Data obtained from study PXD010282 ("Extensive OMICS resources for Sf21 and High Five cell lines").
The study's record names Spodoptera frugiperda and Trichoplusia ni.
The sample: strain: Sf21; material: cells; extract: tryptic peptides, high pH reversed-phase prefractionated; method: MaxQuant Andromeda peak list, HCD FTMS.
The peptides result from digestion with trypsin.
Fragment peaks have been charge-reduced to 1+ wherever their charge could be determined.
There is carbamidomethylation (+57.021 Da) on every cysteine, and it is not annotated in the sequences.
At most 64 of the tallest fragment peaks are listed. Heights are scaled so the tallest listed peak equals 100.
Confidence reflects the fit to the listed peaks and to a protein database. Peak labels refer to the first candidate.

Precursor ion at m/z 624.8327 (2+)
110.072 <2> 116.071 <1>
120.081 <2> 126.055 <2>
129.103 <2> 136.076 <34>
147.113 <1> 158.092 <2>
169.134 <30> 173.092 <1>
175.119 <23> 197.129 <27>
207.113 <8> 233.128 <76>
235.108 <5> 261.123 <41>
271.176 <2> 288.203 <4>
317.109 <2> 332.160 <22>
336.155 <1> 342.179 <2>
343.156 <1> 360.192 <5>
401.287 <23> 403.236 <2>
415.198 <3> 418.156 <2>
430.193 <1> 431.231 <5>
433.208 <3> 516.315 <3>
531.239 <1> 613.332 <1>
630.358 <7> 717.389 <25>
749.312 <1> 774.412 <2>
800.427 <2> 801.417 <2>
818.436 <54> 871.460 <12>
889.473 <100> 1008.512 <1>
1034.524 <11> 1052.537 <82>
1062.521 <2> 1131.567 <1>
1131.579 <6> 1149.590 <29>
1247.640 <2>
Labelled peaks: 175.119 (y1), 288.203 (y2), 401.287 (y3), 516.315 (y4), 630.358 (y5), 717.389 (y6), 818.436 (y7), 889.473 (y8), 1052.537 (y9), 1149.590 (y10), 197.129 (b2), 360.192 (b3), 431.231 (b4), 158.092 (y1-NH3), 271.176 (y2-NH3), 613.332 (y5-NH3), 800.427 (y7-H2O), 801.417 (y7-NH3), 871.460 (y8-H2O), 1034.524 (y9-H2O), 1131.579 (y10-H2O), 342.179 (b3-H2O), 169.134 (a2), 403.236 (a4), 173.092 (int(AT)), 207.113 (int(YA-CO)), 233.128 (int(PY-CO)), 235.108 (int(YA)), 261.123 (int(PY)), 317.109 (int(SND)), 332.160 (int(PYA)), 336.155 (int(YAT)), 418.156 (int(TSND)), 430.193 (int(SNDL)), 433.208 (int(PYAT)), 136.076 (imm. Y)
Peptide: VPYATSNDLIR 0.99
Mods: none
Calculated mass: 1247.6510 Da
Precursor error: -0.1 ppm
Cleavages seen: 10 of 10
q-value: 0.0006
Precursor neutral mass: 1247.651 Da